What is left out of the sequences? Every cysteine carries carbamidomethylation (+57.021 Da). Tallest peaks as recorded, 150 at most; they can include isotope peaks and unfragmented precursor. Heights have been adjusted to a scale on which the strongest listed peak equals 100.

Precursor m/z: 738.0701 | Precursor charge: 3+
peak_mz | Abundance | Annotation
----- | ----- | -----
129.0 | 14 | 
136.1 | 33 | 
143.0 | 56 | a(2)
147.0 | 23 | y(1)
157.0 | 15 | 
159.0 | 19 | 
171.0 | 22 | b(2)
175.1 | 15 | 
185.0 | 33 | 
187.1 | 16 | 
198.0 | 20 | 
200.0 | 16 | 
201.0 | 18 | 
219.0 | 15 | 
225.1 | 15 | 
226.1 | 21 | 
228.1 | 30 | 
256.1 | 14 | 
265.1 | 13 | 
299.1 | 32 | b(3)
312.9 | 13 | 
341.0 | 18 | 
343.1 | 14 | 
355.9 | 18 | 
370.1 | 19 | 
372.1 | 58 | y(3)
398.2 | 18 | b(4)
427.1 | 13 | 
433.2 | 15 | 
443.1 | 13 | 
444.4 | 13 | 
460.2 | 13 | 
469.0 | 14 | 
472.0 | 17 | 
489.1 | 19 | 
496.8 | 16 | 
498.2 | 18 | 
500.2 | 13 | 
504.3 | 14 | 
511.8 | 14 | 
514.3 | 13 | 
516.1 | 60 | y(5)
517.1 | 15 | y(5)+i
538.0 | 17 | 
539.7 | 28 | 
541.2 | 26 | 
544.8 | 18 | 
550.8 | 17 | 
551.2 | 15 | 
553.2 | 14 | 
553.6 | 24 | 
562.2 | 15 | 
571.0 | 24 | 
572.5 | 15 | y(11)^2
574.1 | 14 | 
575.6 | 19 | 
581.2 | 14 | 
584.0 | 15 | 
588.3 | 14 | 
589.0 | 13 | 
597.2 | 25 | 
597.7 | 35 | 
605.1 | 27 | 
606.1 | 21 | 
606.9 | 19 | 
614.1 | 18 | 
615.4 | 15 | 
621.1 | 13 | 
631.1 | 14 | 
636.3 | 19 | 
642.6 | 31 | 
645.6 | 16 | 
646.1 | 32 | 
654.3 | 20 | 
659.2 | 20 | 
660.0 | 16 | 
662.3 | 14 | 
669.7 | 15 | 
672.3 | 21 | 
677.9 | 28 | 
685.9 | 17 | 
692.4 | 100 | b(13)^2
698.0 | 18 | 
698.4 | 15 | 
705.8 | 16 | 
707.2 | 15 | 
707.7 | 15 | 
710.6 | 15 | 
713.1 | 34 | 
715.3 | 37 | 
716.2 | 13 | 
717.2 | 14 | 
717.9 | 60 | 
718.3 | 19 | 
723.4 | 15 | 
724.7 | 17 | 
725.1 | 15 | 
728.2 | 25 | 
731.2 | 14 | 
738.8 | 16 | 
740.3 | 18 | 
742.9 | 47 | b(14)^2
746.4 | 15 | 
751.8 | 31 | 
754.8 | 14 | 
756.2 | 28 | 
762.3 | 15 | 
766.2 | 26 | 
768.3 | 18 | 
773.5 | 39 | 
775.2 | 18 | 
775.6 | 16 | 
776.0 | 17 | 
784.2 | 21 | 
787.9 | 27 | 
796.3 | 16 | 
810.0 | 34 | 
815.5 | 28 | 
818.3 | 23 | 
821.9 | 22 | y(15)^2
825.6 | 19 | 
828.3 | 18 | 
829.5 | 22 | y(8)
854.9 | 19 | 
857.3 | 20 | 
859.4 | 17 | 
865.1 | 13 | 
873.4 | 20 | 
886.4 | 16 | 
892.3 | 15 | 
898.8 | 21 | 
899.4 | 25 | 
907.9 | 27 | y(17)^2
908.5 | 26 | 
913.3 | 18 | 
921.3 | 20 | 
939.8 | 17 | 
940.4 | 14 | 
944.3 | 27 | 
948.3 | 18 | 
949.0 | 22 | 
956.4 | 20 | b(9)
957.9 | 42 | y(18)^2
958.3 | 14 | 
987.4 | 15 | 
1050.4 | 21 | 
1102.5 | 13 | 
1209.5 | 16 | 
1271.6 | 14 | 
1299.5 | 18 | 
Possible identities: {"GLQVATDDRLNSITLVGSPQK": "99%"}
Modified residues: none
Monoisotopic mass: 2211.1859 Da
From protein: Type II and III secretion system protein (Tery_1609, Q115D6)
Protein positions: 405-425
Species: Trichodesmium erythraeum
Measured neutral mass: 2211.188 Da

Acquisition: The origin of the sample is Trichodesmium erythraeum IMS101. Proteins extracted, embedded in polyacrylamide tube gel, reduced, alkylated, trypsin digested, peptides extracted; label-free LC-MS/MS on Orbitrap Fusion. Recorded for this sample: strain: IMS101. Protease: trypsin. Mass spectrometer used: Orbitrap Fusion. The fragment scans are low resolution (about ±0.5 m/z).